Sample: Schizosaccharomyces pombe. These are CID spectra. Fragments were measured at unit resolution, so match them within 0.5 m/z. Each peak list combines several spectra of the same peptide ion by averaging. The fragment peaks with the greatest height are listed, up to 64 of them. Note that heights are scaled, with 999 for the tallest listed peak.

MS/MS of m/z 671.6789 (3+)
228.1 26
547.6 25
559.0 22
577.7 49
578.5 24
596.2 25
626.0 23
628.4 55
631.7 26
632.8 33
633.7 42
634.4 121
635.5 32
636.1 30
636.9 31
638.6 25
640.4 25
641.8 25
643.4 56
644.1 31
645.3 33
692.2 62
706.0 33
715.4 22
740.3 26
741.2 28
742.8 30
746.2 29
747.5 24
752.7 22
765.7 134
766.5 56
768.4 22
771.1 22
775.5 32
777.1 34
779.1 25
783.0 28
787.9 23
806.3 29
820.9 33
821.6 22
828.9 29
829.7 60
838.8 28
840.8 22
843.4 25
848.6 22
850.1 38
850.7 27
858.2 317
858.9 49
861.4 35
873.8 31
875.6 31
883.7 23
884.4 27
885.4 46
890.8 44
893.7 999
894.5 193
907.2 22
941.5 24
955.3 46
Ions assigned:
b2 228.1
y11(2+) 634.4
y13(2+) 765.7
y15(2+) 858.2
y16(2+) 893.7
ID: NIAGQFDLPQVHAM(+15.99)NTLK
Match confidence: good, 90%
Modified residues: oxidation on M14
Formula: C88H141N25O27S
Calculated monoisotopic mass: 2012.0149 Da
Species: Schizosaccharomyces pombe